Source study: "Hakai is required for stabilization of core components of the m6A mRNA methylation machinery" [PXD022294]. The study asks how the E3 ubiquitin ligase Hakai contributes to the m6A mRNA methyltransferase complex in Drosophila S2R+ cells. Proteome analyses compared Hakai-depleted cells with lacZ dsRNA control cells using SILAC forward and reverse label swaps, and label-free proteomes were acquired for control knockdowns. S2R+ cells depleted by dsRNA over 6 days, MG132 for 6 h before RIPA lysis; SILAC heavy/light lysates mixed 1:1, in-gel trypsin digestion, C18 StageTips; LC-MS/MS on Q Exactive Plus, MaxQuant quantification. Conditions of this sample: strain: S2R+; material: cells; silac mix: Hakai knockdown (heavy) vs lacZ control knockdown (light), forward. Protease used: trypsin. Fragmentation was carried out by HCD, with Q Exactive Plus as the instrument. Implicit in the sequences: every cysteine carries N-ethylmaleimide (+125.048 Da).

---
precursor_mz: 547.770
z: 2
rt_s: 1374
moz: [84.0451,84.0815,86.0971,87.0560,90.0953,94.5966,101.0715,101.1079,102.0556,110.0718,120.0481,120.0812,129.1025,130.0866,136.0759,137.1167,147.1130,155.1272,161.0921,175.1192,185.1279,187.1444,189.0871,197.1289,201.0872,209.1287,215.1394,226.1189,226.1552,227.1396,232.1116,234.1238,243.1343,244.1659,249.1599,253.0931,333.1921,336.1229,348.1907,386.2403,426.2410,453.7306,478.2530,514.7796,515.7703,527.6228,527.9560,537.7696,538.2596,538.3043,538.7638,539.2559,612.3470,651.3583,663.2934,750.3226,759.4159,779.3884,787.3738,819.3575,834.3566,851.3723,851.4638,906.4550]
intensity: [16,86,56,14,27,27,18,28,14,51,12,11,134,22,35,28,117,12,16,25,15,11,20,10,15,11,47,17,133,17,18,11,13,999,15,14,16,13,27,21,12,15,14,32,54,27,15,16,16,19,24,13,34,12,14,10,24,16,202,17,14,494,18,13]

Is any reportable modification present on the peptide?
Yes. Modification entry: oxidation on M3.

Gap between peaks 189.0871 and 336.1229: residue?
The residue matching the gap of 147.0358 is methionine (M) with oxidation, residue mass 147.0354.

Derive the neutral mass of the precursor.
M = (m/z − 1.00728) × 2 = 1093.525 Da.

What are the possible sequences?
TSM[Oxidation]FPRDPK [very high]

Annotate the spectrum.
{"imm. K-NH3": 84.0815, "imm. K": 101.1079, "imm. F": 120.0812, "y1-H2O": 129.1025, "y1-NH3": 130.0866, "y1": 147.1130, "a2": 161.0921, "b2": 189.0871, "y2-H2O": 226.1552, "y2-NH3": 227.1396, "y2": 244.1659, "b3": 336.1229, "y7 2+": 453.7306, "prec-CH4SO 2+": 515.7703, "prec-H2O 2+": 538.7638, "prec-NH3 2+": 539.2559, "y5": 612.3470, "y6": 759.4159, "b7-CH4SO": 787.3738, "b7": 851.3723, "y7": 906.4550}

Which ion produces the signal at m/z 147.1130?
m/z 147.1130 is assigned as y1, that is, the last residue (K), charge 1+.

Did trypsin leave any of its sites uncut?
Missed cleavages: 1; C-terminal to R6.